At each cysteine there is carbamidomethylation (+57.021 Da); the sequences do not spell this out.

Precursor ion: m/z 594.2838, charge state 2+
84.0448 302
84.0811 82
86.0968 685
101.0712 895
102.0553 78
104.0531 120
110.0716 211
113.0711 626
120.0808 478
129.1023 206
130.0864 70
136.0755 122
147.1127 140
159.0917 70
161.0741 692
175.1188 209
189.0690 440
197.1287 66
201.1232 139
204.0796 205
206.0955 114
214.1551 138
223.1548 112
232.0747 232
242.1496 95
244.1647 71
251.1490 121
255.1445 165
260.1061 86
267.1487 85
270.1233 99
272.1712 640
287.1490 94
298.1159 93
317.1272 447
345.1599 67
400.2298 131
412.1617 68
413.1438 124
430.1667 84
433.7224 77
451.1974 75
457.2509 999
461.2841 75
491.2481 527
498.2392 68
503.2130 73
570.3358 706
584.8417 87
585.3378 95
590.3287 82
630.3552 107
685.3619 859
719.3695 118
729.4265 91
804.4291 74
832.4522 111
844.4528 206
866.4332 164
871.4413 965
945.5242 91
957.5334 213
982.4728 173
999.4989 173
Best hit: GMQWDIGQPR [very strong, 99%]
Explained intensity: 61% | Bond coverage: 8 of 9 | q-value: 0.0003 | Precursor neutral mass: 1186.553 Da
Assigned peaks: 175.1188 y1, 272.1712 y2, 400.2298 y3, 457.2509 y4, 570.3358 y5, 685.3619 y6, 871.4413 y7, 999.4989 y8, 189.0690 b2, 317.1272 b3, 255.1445 y2-NH3, 982.4728 y8-NH3, 491.2481 y8-H2O^2+, 161.0741 a2, 260.1061 MQ internal, 84.0448 imm Q-NH3, 86.0968 imm L/I, 101.0712 imm Q, 104.0531 imm M, 159.0917 imm W
Further peaks fit a co-eluting peptide: NPTAHLGLIFEEASKR (3+), giving 461.2841 y4, 590.3287 y5, 719.3695 y6, 866.4332 y7

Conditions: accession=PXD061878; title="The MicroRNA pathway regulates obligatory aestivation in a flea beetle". Species of origin: Psylliodes chrysocephalus. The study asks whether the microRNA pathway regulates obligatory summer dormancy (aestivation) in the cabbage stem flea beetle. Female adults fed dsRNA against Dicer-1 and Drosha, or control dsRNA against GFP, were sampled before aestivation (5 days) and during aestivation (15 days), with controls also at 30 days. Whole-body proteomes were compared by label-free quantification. Sample conditions: material: whole body, adult females (pool of 4). The enzyme used for digestion was trypsin. Fragmentation was carried out by HCD, with Q Exactive as the instrument.